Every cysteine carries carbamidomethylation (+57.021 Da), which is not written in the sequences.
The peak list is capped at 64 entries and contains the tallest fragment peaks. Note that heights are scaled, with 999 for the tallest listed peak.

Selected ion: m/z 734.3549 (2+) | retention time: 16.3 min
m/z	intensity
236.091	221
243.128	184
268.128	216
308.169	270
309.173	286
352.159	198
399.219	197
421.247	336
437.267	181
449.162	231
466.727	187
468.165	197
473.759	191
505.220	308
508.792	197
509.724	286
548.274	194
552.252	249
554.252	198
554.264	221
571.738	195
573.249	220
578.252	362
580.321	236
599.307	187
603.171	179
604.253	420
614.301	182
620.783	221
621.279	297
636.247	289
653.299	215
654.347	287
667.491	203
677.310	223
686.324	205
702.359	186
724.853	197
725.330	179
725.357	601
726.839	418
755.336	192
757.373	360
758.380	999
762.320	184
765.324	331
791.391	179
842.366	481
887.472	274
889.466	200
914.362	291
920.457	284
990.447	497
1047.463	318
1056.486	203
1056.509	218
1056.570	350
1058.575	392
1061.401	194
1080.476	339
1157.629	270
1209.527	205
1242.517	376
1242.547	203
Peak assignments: parent-H2O(2+) = 725.357, y8 = 990.447, b10 = 1080.476, b4 = 421.247, y9 = 1047.463, b9 = 920.457, b3 = 308.169, y5 = 677.310, y4 = 548.274, b8 = 791.391
Best match: HGLLGPSEECQLK (strong)
Chemical formula: C62H102N18O21S
Mass error: -16.0 ppm
Share of listed intensity explained: 19%
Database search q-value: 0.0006
Measured neutral mass: 1466.695 Da

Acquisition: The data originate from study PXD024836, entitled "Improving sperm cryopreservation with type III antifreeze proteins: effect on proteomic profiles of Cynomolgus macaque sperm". Conditions of this sample: organism: Macaca fascicularis; material: sperm. Proteolytic enzyme: trypsin. The spectra were recorded on timsTOF Pro.